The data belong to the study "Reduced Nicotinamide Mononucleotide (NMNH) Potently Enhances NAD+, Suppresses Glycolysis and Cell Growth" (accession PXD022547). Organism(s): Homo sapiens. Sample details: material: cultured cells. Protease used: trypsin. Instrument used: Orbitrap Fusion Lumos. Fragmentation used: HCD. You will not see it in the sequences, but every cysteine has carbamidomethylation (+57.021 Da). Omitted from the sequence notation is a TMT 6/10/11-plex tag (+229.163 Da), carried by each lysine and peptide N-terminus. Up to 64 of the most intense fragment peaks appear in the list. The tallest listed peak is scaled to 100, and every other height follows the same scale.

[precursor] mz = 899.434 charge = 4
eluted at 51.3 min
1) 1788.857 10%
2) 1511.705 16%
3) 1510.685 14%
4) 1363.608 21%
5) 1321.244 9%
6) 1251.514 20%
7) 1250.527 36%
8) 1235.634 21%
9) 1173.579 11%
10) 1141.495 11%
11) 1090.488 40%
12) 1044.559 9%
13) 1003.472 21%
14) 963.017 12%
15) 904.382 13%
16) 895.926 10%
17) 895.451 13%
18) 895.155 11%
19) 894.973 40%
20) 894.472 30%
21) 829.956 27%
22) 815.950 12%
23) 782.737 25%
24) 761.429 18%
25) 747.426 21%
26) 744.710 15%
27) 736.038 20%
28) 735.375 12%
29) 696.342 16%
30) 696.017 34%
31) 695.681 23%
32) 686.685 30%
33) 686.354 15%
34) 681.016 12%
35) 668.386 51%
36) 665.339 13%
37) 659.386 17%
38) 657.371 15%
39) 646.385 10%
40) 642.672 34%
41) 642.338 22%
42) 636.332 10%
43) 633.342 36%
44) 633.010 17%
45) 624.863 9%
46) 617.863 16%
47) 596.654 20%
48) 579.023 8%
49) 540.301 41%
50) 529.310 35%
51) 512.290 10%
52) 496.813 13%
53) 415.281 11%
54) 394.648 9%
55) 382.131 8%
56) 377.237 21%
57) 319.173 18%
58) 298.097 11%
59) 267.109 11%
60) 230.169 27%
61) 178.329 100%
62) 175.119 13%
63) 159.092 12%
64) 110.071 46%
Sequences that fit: {"KLEYGGQTWHEHCFLCSGCEQPLGSR": "high"}
Modifications: only the fixed ones | Bond coverage: 17 of 25 | Source protein: Four and a half LIM domains protein 3 (FHL3, Q13643) | Location: 114-139 | Taxon: Homo sapiens | Measured neutral mass: 3593.707 Da | Residues whose order the peaks leave open: K1-E3, G5-Q7, G18-E20, P22-L23, G24-S25
Fragment assignments: 668.386 is b8++; 110.071 is imm H; 1090.488 is y10; 894.973 is b11++ M+1; 1250.527 is y11; 529.310 is y5; 642.672 is b12+++ M+1; 696.017 is b13+++ M+1; 894.472 is b11++; 230.169 is whole tag; 829.956 is b10++; 695.681 is b13+++; 642.338 is b12+++; 1003.472 is y9; 1363.608 is y12; 596.654 is b11+++; 319.173 is y3; 761.429 is b9++; 659.386 is b8-H2O++; 617.863 is b7++; 744.710 is b14+++; 657.371 is y6; 1510.685 is y13; 904.382 is y15++; 175.119 is y1; 496.813 is b4++; 963.017 is b12++; 159.092 is imm W; 415.281 is b3++; 298.097 is internal HC; 267.109 is internal HE; 512.290 is y5-NH3